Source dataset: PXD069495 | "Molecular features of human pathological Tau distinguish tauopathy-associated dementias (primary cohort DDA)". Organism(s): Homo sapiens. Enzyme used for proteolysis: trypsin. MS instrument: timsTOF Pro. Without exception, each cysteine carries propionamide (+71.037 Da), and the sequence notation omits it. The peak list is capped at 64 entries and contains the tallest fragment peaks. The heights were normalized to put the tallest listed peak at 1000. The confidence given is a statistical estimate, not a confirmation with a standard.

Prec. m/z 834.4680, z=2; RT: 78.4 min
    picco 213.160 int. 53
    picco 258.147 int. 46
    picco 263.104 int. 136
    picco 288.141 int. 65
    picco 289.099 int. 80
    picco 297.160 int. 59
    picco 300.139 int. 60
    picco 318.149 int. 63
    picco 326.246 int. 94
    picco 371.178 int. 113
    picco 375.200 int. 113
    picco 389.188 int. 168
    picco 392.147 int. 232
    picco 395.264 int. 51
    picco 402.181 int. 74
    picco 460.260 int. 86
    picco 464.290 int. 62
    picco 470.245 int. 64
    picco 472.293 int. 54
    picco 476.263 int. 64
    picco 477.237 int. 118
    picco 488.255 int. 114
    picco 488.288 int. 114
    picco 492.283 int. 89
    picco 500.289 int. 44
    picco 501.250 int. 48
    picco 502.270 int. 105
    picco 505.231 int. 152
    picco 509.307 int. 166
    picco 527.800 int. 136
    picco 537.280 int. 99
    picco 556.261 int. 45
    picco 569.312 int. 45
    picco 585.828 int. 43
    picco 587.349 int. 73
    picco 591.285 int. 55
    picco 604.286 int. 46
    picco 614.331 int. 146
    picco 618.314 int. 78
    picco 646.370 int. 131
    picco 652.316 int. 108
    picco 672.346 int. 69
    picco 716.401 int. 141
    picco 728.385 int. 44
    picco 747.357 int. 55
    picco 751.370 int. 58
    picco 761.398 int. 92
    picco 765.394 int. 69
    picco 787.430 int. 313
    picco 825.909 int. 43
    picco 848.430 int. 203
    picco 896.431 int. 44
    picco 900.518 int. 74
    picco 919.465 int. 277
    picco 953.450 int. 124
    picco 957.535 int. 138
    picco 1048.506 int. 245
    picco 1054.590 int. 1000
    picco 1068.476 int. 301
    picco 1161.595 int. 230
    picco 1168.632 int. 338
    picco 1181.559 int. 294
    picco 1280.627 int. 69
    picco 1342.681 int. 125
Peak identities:
  375.200 y3
  488.288 y4
  587.349 y5
  716.401 y6
  787.430 y7
  900.518 y8
  957.535 y9
  1054.590 y10
  527.800 y10^2
  1168.632 y11
  1342.681 y12
  728.385 y13^2
  213.160 b2
  326.246 b3
  500.289 b4
  614.331 b5
  751.370 b7-NH3
  472.293 a4
  402.181 internal-LCN
  501.250 internal-VLCN
Top candidate: LVLCNPGLAEVIAER
Probability correct: 0.99
Could also be: nothing close
Modified residues: only the fixed ones
Formula: C73H126N20O22S
Monoisotopic mass: 1666.9076 Da
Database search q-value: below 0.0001
Observed mass: 1666.921 Da
Specificity: one end was not made by the enzyme